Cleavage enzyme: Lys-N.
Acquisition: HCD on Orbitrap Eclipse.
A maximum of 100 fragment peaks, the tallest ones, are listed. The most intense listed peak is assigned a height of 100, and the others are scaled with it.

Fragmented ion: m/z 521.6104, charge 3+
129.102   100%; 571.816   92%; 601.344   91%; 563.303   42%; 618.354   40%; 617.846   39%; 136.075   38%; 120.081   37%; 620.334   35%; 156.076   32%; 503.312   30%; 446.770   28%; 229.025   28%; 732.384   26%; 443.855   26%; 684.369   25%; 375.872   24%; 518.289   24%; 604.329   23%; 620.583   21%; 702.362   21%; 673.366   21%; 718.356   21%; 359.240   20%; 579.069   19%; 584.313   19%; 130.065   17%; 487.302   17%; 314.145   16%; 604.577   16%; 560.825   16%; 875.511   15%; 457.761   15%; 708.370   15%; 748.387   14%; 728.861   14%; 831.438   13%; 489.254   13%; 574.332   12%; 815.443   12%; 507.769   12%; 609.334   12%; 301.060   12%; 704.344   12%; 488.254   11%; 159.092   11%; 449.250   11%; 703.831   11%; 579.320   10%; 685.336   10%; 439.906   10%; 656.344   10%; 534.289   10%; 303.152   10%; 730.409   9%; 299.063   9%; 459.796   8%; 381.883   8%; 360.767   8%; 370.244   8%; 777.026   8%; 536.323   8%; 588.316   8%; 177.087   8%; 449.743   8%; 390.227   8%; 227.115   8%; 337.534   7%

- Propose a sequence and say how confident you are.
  {"KIQMSNLM(ox)NQARL": "95%"}

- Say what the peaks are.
    359.240 y3+
  370.244 b3+
  487.302 y4+
  488.254 y8++
  584.313 y5-NH3+
  588.316 b5+
  601.344 y5+
  685.336 b6-NH3+
  702.362 b6+
  748.387 y6+
  815.443 b7+

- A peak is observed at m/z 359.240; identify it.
  mz=359.240; ion=y3+; description=the last 3 residues (ARL), charge 1+

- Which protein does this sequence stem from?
  V-type proton ATPase subunit E 1 (ATP6V1E1, P36543), residues 69 to 81.